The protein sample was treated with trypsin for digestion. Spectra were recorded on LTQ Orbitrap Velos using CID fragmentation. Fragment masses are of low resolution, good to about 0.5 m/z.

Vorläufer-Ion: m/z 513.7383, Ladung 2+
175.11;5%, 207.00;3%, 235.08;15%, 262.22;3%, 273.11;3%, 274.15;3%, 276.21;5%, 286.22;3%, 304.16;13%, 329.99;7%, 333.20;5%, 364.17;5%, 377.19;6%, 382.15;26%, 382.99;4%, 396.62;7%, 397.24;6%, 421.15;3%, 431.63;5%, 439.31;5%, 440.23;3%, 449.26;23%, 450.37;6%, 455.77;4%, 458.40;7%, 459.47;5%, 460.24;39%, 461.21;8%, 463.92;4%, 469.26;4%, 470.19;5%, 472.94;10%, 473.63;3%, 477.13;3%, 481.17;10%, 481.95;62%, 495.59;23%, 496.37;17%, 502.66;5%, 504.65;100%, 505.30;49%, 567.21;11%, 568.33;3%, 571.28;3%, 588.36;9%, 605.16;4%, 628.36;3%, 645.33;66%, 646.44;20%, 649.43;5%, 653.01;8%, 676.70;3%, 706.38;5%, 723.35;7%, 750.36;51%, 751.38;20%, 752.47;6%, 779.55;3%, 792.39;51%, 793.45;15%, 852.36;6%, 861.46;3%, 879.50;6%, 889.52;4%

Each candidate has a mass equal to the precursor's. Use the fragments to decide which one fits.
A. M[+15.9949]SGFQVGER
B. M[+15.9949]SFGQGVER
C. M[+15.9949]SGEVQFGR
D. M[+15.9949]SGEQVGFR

B

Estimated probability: 0.99
Peak assignments:
175.11  y1
304.16  y2
460.24  y4
588.36  y5
645.33  y6
792.39  y7
879.50  y8
235.08  b2
382.15  b3
439.31  b4
567.21  b5
723.35  b7
852.36  b8
571.28  y5-NH3
628.36  y6-NH3
861.46  y8-H2O
364.17  b3-H2O
421.15  b4-H2O
706.38  b7-NH3
207.00  a2
504.65  p-H2O^2+
382.99  b3 isotope
461.21  y4 isotope
568.33  b5 isotope
646.44  y6 isotope
793.45  y7 isotope